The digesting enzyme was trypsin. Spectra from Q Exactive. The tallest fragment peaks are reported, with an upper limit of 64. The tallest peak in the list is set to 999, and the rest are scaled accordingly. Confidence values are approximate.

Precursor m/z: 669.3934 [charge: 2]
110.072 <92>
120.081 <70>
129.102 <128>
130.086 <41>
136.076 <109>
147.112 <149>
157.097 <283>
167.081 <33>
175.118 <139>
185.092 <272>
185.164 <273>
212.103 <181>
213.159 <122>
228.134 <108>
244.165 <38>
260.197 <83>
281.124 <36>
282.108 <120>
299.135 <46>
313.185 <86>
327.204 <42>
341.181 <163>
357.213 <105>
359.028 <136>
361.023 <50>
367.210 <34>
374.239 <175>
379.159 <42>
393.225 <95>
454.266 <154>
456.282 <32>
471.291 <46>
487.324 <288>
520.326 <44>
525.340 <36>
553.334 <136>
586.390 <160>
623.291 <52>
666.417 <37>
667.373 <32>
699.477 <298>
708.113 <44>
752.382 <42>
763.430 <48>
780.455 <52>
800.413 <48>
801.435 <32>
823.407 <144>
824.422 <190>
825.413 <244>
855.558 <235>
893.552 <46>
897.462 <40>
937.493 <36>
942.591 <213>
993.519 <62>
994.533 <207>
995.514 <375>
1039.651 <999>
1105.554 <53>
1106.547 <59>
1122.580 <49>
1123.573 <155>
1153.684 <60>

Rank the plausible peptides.
SPNPSGVLVLNLK (firm)

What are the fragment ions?
mz,ion
129.102,y1-H2O
130.086,y1-NH3
147.112,y1
157.097,a2
167.081,b2-H2O
185.092,b2
185.164,internal-VL-CO
212.103,internal-PN
213.159,internal-VL
228.134,internal-LN
260.197,y2
281.124,b3-H2O
282.108,b3-NH3
299.135,b3
327.204,internal-VLN
341.181,internal-PSGV
357.213,y3-NH3
374.239,y3
379.159,b4-NH3
454.266,internal-PSGVL
487.324,y4
520.326,y10++
553.334,internal-PSGVLV
586.390,y5
699.477,y6
752.382,b8
855.558,y8
942.591,y9
1039.651,y10
1153.684,y11